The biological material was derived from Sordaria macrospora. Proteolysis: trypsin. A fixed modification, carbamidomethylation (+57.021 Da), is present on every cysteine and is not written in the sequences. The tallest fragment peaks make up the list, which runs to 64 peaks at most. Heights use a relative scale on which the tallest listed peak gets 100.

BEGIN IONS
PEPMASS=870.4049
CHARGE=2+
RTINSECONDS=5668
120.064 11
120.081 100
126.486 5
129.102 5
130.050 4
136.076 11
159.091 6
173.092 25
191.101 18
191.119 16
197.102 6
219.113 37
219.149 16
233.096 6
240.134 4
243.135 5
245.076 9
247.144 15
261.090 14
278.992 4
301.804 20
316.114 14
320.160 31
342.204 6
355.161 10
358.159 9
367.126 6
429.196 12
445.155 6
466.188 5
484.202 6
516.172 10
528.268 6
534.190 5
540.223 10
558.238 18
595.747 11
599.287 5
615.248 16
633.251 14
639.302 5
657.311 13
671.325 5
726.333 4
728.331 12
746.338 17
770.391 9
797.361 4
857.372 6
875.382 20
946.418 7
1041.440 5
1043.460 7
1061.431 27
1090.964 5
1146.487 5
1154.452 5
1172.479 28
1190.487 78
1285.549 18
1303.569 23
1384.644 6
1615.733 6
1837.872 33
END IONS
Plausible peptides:
1) MEDGTVLEADEIVFAT (prob. 0.99)
Molecular formula: C75H118N16O29S | Explained intensity: 72% | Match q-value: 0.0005 | Termini: one end was not made by the enzyme
Peak labels:
y1	120.064
immonium F	120.081
y2-H2O	173.092
y2	191.101
int FA-CO	191.119
int FA	219.113
int VF-CO	219.149
a2	233.096
int LE	243.135
int ED	245.076
int VF	247.144
b2	261.090
int EAD	316.114
y3-H2O	320.160
int VLE	342.204
int DEI	358.159
int LEAD	429.196
int EADE	445.155
b5-H2O	516.172
b5	534.190
b6-H2O	615.248
b6	633.251
b7-H2O	728.331
b7	746.338
b8-H2O	857.372
b8	875.382
b9	946.418
b10	1061.431
b11-H2O	1172.479
b11	1190.487
b12-H2O	1285.549
b12	1303.569
b13-H2O	1384.644